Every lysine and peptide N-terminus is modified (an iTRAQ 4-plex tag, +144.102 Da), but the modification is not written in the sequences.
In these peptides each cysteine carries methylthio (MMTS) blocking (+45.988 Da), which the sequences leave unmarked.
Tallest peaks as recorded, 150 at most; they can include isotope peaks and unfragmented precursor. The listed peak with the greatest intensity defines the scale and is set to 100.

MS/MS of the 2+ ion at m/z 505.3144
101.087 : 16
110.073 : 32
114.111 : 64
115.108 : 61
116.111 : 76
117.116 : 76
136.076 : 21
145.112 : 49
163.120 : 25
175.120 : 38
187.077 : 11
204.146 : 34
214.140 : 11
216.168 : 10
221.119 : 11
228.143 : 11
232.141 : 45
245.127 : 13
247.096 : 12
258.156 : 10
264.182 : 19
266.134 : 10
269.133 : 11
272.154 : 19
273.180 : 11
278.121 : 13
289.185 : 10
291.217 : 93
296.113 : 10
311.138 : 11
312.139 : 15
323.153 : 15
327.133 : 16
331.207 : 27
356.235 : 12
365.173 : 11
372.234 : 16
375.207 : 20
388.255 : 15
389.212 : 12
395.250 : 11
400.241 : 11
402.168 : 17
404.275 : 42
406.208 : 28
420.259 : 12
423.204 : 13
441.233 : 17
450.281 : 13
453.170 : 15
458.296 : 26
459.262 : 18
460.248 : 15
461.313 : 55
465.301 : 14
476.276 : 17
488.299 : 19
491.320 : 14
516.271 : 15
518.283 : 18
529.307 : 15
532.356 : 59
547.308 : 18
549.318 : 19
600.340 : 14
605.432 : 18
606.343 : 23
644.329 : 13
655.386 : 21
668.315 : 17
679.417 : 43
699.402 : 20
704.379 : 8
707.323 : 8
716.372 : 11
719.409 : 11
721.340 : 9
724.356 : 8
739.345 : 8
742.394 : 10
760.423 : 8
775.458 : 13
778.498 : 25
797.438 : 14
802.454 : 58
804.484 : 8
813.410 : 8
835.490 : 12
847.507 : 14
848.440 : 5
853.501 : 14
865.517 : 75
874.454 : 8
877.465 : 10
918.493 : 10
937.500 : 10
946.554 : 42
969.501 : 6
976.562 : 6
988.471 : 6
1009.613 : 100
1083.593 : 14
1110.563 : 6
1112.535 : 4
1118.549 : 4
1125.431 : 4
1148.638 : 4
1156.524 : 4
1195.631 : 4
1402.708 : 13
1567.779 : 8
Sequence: SVFAGIK
Certainty: 0.99
Modified residues: only the fixed ones
Theoretical neutral mass: 1008.6212 Da
Error: -6.8 ppm
Matched intensity: 32%
Protein: Methionine--tRNA ligase (metG, B5ENA8)
Protein positions: 613-619
Stretches of unproven order: none
Annotated peaks: 291.217 y1; 461.313 y3; 532.356 y4; 679.417 y5; 778.498 y6; 232.141 b1; 331.207 b2; 549.318 b4; 606.343 b5; 719.409 b6; 204.146 a1; 450.281 a3; 114.111 reporter ion; 115.108 reporter ion; 116.111 reporter ion; 117.116 reporter ion

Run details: Origin (species): Acidithiobacillus ferrooxidans ATCC 53993. Sample conditions: strain: ATCC 53993; material: cells; itraq mix: control (114), adapted to 100 mM CdSO4 (115), 60 min shock in 75 mM CdSO4 (116). The digesting enzyme was trypsin. The mass spectrometer was TripleTOF 5600.